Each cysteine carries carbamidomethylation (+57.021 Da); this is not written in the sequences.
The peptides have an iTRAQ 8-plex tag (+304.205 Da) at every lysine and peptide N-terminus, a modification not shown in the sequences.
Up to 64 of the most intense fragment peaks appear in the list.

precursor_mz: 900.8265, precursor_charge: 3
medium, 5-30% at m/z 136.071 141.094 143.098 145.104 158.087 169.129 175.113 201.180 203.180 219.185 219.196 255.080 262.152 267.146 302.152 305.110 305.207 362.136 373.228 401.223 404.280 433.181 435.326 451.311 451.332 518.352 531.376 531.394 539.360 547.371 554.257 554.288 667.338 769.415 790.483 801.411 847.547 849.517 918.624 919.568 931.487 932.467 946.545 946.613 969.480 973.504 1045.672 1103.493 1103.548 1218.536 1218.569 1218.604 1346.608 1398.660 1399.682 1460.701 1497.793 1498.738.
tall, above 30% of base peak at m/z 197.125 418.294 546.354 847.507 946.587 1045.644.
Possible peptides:
* LQPFGVVPVIQDGDYTLYESR (prob. 0.99)
Formula: C117[13C]7H190N29[15N]O37 | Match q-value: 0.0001 | Neutral mass: 2699.458 Da
Interpreted peaks:
262.15: y2+
302.15: internal-PFG
401.22: internal-PFGV
418.29: b1+
518.35: a2+
546.35: b2+
554.26: y4+
667.34: y5+
790.48: b4+
847.51: b5+
946.59: b6+
1045.64: b7+
1103.49: y9+
1218.54: y10+
1346.61: y11+

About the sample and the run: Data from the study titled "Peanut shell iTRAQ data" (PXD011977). Taxonomy: Arachis hypogaea. Recorded for this sample: run type: fraction series; material: shell; extract: high-pH reversed-phase peptide fraction; itraq channels: mixed treatment conditions. Protease used: trypsin. For these measurements the instrument was TripleTOF 5600.